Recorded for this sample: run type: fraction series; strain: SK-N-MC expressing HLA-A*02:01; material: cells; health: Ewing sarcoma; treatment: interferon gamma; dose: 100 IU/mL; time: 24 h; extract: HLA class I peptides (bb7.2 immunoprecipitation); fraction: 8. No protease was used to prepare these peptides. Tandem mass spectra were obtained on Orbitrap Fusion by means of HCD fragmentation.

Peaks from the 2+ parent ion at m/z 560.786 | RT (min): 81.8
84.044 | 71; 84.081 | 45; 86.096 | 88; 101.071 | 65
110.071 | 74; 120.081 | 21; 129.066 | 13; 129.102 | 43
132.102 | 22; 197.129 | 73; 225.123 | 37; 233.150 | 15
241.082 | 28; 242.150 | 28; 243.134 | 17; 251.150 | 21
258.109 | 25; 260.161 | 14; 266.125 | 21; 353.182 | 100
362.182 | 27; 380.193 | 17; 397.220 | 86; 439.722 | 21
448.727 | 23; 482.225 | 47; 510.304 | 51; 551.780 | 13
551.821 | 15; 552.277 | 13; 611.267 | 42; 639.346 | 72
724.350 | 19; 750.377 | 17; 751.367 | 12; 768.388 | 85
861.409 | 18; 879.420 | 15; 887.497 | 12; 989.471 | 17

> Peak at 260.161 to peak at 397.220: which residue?
The residue mass of histidine (H) is 137.059, which matches the gap of 137.059.

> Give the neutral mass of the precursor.
M = (m/z − 1.00728) × 2 = 1119.557 Da.

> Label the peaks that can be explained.
132.102 y1; 260.161 y2; 397.220 y3; 510.304 y4; 639.346 y5; 768.388 y6; 448.727 y7^2+; 225.123 b2; 353.182 b3; 482.225 b4; 611.267 b5; 724.350 b6; 861.409 b7; 989.471 b8; 242.150 y2-H2O; 243.134 y2-NH3; 380.193 y3-NH3; 750.377 y6-H2O; 751.367 y6-NH3; 879.420 y7-NH3; 439.722 y7-H2O^2+; 84.044 a1; 197.129 a2; 551.780 precursor-H2O^2+; 552.277 precursor-NH3^2+; 251.150 int LH; 258.109 int QE; 266.125 int HQ; 86.096 immonium L/I; 101.071 immonium Q; 110.071 immonium H

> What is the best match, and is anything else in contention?
#1 [Gln->pyro-Glu]-QLQEELHQL (high, 99%)